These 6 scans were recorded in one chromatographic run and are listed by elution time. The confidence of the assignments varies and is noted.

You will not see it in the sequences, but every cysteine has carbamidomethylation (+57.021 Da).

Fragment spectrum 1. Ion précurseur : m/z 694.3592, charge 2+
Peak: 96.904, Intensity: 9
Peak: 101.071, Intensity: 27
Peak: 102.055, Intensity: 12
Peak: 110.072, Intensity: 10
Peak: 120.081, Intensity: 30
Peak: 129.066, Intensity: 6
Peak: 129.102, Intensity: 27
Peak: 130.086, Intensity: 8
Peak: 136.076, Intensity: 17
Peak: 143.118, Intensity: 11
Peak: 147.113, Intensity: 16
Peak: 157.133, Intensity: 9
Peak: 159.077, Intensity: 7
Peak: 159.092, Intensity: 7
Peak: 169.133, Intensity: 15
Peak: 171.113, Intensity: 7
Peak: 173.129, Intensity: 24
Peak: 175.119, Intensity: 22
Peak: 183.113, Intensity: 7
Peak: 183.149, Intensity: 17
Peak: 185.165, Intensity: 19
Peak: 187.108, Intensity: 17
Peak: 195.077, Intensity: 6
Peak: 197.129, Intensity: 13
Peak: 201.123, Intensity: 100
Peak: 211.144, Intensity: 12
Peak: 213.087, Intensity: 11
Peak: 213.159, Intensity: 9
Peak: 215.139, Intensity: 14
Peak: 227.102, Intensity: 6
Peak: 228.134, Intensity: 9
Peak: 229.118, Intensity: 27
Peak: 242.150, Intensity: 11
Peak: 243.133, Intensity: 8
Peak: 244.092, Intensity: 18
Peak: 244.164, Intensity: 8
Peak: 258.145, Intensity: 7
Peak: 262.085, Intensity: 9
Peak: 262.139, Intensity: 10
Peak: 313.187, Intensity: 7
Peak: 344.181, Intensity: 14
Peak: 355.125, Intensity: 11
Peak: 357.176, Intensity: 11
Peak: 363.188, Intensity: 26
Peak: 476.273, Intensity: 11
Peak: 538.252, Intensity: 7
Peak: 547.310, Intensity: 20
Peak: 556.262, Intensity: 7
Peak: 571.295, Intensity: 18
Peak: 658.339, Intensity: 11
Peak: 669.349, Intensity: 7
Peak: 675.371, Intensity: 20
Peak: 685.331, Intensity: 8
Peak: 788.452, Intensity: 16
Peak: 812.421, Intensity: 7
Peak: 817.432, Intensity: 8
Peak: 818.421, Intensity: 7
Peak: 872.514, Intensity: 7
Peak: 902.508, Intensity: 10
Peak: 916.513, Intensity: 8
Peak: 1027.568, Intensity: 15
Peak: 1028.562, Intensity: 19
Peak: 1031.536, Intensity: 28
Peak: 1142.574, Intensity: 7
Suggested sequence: no reliable match

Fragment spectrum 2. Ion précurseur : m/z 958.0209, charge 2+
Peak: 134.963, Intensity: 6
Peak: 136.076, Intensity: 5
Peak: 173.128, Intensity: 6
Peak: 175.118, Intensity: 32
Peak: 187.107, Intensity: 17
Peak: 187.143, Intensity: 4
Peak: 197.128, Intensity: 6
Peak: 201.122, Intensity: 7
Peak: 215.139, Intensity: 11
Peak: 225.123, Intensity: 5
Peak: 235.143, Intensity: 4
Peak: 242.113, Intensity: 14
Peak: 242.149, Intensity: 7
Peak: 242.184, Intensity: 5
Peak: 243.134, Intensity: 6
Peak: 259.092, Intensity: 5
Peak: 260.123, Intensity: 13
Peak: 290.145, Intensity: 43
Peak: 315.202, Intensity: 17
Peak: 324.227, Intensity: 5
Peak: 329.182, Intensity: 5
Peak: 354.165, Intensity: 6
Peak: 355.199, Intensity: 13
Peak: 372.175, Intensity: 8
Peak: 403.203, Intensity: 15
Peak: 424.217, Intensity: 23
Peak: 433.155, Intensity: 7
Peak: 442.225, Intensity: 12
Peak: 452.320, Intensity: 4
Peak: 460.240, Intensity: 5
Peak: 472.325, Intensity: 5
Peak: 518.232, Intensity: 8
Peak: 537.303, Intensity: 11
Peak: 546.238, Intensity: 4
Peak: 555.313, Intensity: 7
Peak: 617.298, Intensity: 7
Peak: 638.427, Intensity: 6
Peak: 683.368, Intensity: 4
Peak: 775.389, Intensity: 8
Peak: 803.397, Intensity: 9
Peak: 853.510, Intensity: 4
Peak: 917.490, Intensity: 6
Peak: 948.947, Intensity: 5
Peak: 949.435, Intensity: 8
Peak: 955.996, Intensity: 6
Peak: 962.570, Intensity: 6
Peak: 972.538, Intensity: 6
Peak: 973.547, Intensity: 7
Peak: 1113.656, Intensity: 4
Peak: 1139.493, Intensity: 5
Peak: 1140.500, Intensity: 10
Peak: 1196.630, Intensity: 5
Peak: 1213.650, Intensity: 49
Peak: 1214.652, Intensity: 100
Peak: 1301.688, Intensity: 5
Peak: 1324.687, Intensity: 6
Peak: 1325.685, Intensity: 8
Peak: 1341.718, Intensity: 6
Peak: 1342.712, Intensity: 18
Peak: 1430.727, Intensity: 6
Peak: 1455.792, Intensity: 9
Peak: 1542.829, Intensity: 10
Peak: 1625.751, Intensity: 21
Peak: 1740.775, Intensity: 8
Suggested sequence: SATLSLQPSLLSVVDNNR with an M+1 precursor
P(correct): 98%
Modified residues: none; Molecular formula: C81H140N24O29; Calculated monoisotopic mass: 1913.0218 Da; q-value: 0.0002
Ion assignments: 175.118 (y1+), 242.113 (b3-H2O+), 260.123 (b3+), 329.182 (int(SLQ)), 355.199 (b4-H2O+), 403.203 (y3+), 442.225 (b5-H2O+), 460.240 (b5+), 518.232 (y4+), 555.313 (b6-H2O+), 617.298 (y5+), 683.368 (b7-H2O+), 803.397 (y7+), 1196.630 (y11-NH3+), 1213.650 (y11+), 1214.652 (y11+ isotope), 1324.687 (y12-NH3+), 1325.685 (y12-NH3+ isotope), 1341.718 (y12+), 1342.712 (y12+ isotope)

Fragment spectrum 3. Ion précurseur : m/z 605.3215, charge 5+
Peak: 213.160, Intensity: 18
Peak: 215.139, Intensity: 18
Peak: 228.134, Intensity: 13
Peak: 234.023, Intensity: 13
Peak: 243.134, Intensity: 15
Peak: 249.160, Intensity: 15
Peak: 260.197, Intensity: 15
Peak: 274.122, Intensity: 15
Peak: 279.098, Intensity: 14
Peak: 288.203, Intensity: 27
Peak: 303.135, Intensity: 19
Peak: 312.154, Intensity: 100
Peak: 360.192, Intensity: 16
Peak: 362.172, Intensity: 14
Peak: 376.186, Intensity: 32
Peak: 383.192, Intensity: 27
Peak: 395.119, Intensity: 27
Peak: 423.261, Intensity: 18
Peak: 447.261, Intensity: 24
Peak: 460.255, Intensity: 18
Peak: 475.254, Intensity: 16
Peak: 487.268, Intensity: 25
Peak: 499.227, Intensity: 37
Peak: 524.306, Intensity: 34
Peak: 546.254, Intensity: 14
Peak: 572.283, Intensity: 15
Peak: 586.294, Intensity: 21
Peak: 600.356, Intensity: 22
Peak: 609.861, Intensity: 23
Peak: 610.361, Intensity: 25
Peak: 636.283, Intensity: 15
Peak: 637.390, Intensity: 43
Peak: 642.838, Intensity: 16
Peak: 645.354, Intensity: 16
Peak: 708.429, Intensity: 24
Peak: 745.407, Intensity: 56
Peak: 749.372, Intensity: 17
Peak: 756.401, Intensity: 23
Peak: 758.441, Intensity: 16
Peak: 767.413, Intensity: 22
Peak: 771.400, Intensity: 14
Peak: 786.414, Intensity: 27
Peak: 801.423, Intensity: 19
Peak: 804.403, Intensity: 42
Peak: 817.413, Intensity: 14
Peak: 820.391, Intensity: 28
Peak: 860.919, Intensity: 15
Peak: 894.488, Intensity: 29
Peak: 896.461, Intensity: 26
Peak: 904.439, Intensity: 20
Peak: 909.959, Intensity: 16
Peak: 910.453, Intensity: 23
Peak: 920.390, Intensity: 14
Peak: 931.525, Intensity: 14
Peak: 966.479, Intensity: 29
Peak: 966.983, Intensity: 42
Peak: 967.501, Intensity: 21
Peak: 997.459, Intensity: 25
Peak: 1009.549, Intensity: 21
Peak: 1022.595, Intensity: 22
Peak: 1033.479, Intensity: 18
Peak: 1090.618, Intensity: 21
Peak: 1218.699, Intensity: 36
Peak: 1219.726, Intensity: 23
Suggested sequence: KMAVGIEGIEGSTHGHDVIPVDAALTYLK with an M+1 precursor
P(correct): 90%
Modified residues: none; Molecular formula: C134H217N35O42S; Calculated monoisotopic mass: 3020.5641 Da; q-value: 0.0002
Ion assignments: 228.134 (int(AVG)), 260.197 (y2+), 312.154 (int(PVD)), 383.192 (int(PVDA)), 423.261 (y3+), 487.268 (b5+), 524.306 (y4+), 600.356 (b6+), 637.390 (y5+), 708.429 (y6+), 786.414 (b8+), 894.488 (y8+), 909.959 (b18++), 910.453 (b18++ isotope), 966.479 (b19++), 966.983 (b19++ isotope), 1090.618 (y10+)

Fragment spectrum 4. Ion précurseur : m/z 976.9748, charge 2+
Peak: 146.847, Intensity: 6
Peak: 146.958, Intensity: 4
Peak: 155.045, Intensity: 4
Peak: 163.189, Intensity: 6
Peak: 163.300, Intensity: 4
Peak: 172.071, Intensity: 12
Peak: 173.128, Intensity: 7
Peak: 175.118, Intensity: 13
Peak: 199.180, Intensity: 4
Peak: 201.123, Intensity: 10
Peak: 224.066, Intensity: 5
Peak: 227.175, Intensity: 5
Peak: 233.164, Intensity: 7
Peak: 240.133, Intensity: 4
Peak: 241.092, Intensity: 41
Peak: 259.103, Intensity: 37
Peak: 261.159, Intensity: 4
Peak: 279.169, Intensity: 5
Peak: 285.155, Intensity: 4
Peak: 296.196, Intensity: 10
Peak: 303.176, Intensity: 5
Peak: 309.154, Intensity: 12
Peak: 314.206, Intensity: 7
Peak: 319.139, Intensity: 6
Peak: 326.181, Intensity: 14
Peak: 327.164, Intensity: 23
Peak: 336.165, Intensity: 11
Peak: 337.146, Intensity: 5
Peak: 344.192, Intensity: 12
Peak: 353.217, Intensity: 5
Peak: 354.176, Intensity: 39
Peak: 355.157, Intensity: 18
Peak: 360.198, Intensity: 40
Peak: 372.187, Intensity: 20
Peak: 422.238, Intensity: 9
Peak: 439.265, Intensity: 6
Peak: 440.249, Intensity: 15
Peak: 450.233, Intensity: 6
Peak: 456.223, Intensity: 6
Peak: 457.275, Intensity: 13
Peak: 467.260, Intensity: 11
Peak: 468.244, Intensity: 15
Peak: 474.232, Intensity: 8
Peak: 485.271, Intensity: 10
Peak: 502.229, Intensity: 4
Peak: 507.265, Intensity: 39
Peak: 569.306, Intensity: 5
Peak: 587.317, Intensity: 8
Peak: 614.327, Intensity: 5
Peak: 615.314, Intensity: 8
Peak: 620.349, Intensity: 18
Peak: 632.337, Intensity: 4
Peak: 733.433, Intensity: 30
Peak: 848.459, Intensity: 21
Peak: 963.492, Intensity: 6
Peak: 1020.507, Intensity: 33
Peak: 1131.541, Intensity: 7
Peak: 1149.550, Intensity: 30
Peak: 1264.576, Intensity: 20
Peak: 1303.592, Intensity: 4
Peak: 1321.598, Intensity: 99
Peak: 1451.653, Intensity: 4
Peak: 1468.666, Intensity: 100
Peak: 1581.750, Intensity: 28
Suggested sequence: GNSLLFGDEGN(deam)DLLFGQR
P(correct): 99%
Modified residues: deamidation on N11; Molecular formula: C85H129N23O30; Calculated monoisotopic mass: 1951.9276 Da; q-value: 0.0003
Ion assignments: 155.045 (b2-NH3+), 172.071 (b2+), 173.128 (int(SL-CO)), 175.118 (y1+), 199.180 (int(LL-CO)), 201.123 (int(SL)), 227.175 (int(LL)), 233.164 (int(LF-CO)), 241.092 (b3-H2O+), 259.103 (b3+), 261.159 (int(LF)), 296.196 (int(SLL-H2O)), 303.176 (y2+), 314.206 (int(SLL)), 344.192 (a4+), 354.176 (b4-H2O+), 355.157 (b4-NH3+), 360.198 (y3+), 372.187 (b4+), 457.275 (a5+), 467.260 (b5-H2O+), 468.244 (b5-NH3+), 485.271 (b5+), 507.265 (y4+), 614.327 (b6-H2O+), 615.314 (b6-NH3+), 620.349 (y5+), 632.337 (b6+), 733.433 (y6+), 848.459 (y7+), 963.492 (y8+), 1020.507 (y9+), 1131.541 (y10-H2O+), 1149.550 (y10+), 1264.576 (y11+), 1303.592 (y12-H2O+), 1321.598 (y12+), 1468.666 (y13+), 1581.750 (y14+)

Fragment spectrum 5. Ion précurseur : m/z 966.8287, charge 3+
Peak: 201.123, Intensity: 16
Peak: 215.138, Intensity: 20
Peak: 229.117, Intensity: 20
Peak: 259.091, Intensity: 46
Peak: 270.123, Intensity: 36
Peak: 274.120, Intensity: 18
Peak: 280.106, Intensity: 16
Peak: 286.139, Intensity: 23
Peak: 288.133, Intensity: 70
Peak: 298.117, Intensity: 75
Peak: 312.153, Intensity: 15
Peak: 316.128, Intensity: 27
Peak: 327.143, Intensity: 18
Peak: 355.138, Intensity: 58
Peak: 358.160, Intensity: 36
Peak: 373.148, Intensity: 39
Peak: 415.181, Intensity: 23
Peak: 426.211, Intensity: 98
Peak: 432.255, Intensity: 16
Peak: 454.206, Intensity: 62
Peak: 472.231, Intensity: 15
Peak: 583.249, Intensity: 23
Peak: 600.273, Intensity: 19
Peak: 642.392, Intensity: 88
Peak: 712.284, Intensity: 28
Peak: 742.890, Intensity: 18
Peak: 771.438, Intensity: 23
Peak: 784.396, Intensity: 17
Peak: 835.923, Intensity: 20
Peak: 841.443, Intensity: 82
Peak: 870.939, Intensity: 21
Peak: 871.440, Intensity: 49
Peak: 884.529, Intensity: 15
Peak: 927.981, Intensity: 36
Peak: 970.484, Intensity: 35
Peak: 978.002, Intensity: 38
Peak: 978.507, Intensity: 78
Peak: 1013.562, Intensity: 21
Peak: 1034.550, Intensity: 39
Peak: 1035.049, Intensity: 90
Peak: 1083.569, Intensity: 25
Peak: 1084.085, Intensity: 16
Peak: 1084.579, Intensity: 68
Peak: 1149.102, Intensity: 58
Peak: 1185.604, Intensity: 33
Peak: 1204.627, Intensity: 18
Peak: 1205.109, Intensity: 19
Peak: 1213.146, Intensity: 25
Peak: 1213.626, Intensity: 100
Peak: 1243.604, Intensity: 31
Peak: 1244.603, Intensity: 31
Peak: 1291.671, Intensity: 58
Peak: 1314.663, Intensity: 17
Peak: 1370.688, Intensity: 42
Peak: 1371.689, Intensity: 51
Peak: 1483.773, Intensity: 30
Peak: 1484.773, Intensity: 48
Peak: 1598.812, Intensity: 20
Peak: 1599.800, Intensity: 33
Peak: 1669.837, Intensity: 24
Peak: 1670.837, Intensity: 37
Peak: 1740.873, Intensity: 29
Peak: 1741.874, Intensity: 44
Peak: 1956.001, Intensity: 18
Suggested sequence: EWGVEEVITLAADLGQ(deam)GDELEPIREK with an M+1 precursor
P(correct): 65%
Other possibilities: EWGVEEVITLAADLGQGDELEPIREK with an M+2 precursor (25%)
Either deamidation, or the instrument picked a heavier isotope.
Ion assignments (best match): 215.138 (int(IT)), 288.133 (a2+), 298.117 (b2-H2O+), 316.128 (b2+), 355.138 (b3-H2O+), 358.160 (int(VEE)), 373.148 (b3+), 432.255 (y3+), 454.206 (b4-H2O+), 472.231 (b4+), 583.249 (b5-H2O+), 642.392 (y5+), 742.890 (y13++), 771.438 (y6+), 835.923 (y15++), 871.440 (y16++), 884.529 (y7+), 927.981 (y17++), 978.507 (y18++), 1013.562 (y8+), 1035.049 (y19++), 1084.579 (y20++), 1149.102 (y21++), 1185.604 (y10+), 1204.627 (y22-H2O++), 1205.109 (y22-NH3++), 1213.626 (y22++), 1291.671 (y24++), 1314.663 (y11+), 1371.689 (y12+), 1484.773 (y13+), 1599.800 (y14+), 1670.837 (y15+), 1741.874 (y16+), 1956.001 (y18+)

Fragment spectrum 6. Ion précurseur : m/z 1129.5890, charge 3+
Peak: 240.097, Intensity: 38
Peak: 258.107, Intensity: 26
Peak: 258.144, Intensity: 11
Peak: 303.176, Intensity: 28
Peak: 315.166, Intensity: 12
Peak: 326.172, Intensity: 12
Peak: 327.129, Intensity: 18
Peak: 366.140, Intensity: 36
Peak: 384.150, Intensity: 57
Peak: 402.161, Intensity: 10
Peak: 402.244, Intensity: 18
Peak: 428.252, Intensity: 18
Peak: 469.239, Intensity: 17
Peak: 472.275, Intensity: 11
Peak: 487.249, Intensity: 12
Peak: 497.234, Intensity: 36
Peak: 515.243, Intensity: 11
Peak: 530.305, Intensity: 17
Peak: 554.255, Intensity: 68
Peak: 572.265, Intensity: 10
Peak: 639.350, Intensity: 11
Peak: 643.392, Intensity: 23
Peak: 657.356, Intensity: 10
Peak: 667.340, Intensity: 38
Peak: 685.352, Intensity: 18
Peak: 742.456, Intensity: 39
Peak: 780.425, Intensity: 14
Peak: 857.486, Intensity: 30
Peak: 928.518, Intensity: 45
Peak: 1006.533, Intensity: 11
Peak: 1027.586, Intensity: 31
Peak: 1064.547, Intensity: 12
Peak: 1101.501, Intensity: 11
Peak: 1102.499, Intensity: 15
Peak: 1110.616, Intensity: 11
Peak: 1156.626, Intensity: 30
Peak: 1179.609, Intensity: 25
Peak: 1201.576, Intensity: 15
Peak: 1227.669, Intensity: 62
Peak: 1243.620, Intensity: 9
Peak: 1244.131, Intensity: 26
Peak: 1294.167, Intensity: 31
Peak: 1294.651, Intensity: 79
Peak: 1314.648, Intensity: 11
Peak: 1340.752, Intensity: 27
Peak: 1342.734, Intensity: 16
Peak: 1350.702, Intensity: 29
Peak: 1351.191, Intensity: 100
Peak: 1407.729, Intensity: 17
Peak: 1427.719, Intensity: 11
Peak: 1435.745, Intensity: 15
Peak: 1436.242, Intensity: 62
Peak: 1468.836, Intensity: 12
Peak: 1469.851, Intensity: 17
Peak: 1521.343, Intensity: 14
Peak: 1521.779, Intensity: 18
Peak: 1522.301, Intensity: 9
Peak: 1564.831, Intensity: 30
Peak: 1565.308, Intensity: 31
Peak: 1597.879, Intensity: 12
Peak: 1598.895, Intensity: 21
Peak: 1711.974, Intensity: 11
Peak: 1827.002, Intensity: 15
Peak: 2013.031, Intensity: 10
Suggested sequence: EQSGLGIITEVMDADDIEKIAEVADVLQVGAR with an M+2 precursor
P(correct): 90%
Modified residues: none; Molecular formula: C144H242N38O53S; Calculated monoisotopic mass: 3383.7130 Da; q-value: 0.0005
Ion assignments: 240.097 (b2-H2O+), 258.107 (b2+), 258.144 (int(EK)), 303.176 (y3+), 315.166 (int(SGLG)), 327.129 (b3-H2O+), 384.150 (b4-H2O+), 402.161 (b4+), 402.244 (y4+), 487.249 (a5+), 497.234 (b5-H2O+), 515.243 (b5+), 530.305 (y5+), 554.255 (b6-H2O+), 572.265 (b6+), 643.392 (y6+), 657.356 (a7+), 667.340 (b7-H2O+), 685.352 (b7+), 742.456 (y7+), 780.425 (b8-H2O+), 857.486 (y8+), 928.518 (y9+), 1006.533 (y19++), 1027.586 (y10+), 1156.626 (y11+), 1227.669 (y12+), 1243.620 (y23++), 1244.131 (y23++ isotope), 1340.752 (y13+), 1350.702 (y25++), 1435.745 (y27++), 1436.242 (y27++ isotope), 1468.836 (y14+), 1469.851 (y14+ isotope), 1597.879 (y15+), 1598.895 (y15+ isotope)

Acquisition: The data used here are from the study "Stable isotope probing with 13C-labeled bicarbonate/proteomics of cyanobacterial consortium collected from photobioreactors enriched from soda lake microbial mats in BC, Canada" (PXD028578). Stable isotope probing with 13C-bicarbonate combined with metaproteomics was used to follow carbon transfer from the cyanobacterium Candidatus Phormidium alkaliphilum to heterotrophic members of an alkaliphilic soda-lake consortium. Cultures from a stirred photobioreactor received 2% 13C bicarbonate under a 16:8 h light:dark cycle. Samples were taken initially and at the end of each day and night over two days. Experimental condition: organism: cyanobacterial consortium (Candidatus Phormidium alkaliphilum with heterotrophic bacteria); material: cell pellet; treatment: 13C-bicarbonate (2% 13C); setting: stirred photobioreactor, 16:8 h light:dark. Enzyme used for proteolysis: trypsin. For these measurements the instrument was Q Exactive and fragmentation was done by HCD.